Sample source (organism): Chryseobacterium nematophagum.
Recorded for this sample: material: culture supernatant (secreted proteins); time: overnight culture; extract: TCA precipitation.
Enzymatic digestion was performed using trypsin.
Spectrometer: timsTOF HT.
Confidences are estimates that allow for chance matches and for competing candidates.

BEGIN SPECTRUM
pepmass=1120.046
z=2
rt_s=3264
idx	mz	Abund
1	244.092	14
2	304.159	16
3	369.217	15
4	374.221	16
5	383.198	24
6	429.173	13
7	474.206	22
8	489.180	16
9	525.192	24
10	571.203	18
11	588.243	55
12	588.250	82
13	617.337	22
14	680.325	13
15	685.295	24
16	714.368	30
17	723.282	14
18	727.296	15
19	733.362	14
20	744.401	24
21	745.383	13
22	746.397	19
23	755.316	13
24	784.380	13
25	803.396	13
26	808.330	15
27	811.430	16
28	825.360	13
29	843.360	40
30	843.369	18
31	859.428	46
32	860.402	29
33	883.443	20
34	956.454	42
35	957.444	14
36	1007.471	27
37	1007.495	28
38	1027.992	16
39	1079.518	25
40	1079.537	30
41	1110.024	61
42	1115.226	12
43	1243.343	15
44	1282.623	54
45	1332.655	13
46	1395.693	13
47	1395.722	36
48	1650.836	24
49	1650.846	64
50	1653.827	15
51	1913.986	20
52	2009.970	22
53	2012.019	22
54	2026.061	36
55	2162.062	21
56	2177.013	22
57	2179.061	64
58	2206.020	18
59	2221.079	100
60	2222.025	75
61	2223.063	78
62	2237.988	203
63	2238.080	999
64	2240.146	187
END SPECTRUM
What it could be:
- MVNENPSALYLFDQELAQR at M+1 (90%)
Modified residues: none; Theoretical neutral mass: 2237.0787 Da; Matched intensity: 46%
Annotation: 374.221 is y3; 744.401 is y6; 859.428 is y7; 1282.623 is y10; 1395.722 is y11; 1650.846 is y14; 474.206 is b4; 588.243 is b5; 685.295 is b6; 843.369 is b8; 956.454 is b9; 755.316 is b7-NH3; 825.360 is b8-H2O; 2238.080 is parent